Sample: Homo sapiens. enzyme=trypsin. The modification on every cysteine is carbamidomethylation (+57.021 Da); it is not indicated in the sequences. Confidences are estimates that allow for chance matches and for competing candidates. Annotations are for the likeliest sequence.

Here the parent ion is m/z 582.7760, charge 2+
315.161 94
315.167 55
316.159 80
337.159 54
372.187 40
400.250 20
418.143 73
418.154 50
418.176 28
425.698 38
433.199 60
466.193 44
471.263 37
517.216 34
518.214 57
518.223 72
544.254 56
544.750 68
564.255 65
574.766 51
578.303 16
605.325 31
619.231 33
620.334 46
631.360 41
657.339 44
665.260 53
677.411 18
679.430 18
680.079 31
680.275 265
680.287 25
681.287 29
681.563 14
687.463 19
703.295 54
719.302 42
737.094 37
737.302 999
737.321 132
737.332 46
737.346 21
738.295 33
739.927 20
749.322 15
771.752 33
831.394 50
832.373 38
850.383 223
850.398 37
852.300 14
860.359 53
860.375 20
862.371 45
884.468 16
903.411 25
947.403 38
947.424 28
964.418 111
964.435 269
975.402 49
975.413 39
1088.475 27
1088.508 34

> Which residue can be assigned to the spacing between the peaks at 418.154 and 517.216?
Peak-to-peak difference 99.062; matches valine (V), residue mass 99.068.

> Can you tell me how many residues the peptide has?
Residue count: 9.

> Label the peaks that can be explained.
418.154 -> y2+ | 517.216 -> y3+ | 680.275 -> y4+ | 737.302 -> y5+ | 850.383 -> y6+ | 425.698 -> y6++ | 964.435 -> y7+ | 315.167 -> b3+ | 947.403 -> y7-NH3+

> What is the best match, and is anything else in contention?
- SLNLGYVY[+79.9663]R, 98%

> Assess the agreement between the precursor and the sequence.
The m/z should be 582.7761 in theory, so the error is -0.2 ppm.

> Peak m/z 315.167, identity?
The m/z 315.167 peak is b3+, meaning the first 3 residues (SLN), charge 1+.